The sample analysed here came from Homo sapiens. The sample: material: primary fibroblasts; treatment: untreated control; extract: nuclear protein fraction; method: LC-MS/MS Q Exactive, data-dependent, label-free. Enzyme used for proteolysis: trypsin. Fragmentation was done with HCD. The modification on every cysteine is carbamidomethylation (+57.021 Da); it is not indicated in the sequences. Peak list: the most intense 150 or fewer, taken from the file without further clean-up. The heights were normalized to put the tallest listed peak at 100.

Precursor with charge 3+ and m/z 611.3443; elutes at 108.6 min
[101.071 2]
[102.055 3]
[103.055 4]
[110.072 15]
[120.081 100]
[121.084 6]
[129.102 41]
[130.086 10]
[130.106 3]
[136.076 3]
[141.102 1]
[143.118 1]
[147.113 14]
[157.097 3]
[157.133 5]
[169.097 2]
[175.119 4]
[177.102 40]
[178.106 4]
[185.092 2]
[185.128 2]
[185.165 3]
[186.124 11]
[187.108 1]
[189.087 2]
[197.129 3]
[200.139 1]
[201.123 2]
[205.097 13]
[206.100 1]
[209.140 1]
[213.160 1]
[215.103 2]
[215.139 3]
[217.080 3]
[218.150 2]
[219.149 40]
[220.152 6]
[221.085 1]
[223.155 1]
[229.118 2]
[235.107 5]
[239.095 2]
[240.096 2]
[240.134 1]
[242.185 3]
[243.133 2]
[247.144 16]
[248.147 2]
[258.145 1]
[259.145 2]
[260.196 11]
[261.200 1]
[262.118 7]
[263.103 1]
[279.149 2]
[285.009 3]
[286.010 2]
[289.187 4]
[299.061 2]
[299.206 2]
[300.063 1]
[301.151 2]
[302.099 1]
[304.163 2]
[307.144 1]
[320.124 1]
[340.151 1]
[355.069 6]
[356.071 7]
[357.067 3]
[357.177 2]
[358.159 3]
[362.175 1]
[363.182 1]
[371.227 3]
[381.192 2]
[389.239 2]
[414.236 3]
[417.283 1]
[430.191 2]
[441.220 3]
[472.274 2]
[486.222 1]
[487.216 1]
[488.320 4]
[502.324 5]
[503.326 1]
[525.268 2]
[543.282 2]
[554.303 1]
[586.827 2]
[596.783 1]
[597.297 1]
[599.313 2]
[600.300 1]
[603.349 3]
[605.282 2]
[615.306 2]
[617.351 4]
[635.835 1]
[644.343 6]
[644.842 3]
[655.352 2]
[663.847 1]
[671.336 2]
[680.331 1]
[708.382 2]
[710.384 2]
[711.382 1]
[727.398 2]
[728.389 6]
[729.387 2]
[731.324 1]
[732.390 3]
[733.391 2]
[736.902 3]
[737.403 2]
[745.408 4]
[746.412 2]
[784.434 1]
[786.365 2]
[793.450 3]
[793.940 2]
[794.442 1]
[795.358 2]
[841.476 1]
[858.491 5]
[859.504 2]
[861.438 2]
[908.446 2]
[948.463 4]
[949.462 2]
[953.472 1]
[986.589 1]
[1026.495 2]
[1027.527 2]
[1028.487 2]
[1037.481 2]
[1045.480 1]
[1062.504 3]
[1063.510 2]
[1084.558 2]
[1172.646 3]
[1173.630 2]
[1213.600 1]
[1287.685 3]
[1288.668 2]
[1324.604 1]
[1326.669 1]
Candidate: FVIGKN(+0.98)GEKLQDLELK (confidence 0.99)
PTMs: deamidation on N6; Chemical formula: C83H138N20O26; Monoisotopic mass: 1831.0091 Da; Explained intensity: 58%; Bonds covered: 12 of 15; Order not shown by the fragments: F1-V2, G4-K5, G7-E8
Peak identities:
147.113	y1
260.196	y2
389.239	y3
502.324	y4
617.351	y5
745.408	y6
858.491	y7
986.589	y8
1172.646	y10
586.827	y10^2+
1287.685	y11
644.343	y11^2+
736.902	y13^2+
793.450	y14^2+
247.144	b2
129.102	y1-H2O
130.086	y1-NH3
242.185	y2-H2O
371.227	y3-H2O
727.398	y6-H2O
728.389	y6-NH3
635.835	y11-NH3^2+
784.434	y14-H2O^2+
219.149	a2
185.165	internal VI-CO
186.124	internal GK
201.123	internal DL-CO
213.160	internal VI
215.139	internal LE-CO
229.118	internal DL
240.134	internal EK-H2O
243.133	internal LE
258.145	internal EK
299.206	internal IGK
301.151	internal GKN(+0.98)
302.099	internal N(+0.98)GE
340.151	internal DLE-H2O
357.177	internal LQD
358.159	internal DLE
414.236	internal IGKN(+0.98)
430.191	internal KN(+0.98)GE
486.222	internal QDLE
101.071	imm. Q
102.055	imm. E
120.081	imm. F
121.084	imm. F M+1
130.106	y1-H2O M+1
220.152	a2 M+1
248.147	b2 M+1
261.200	y2 M+1
503.326	y4 M+1
644.842	y11^2+ M+1
729.387	y6-NH3 M+1
737.403	y13^2+ M+1
746.412	y6 M+1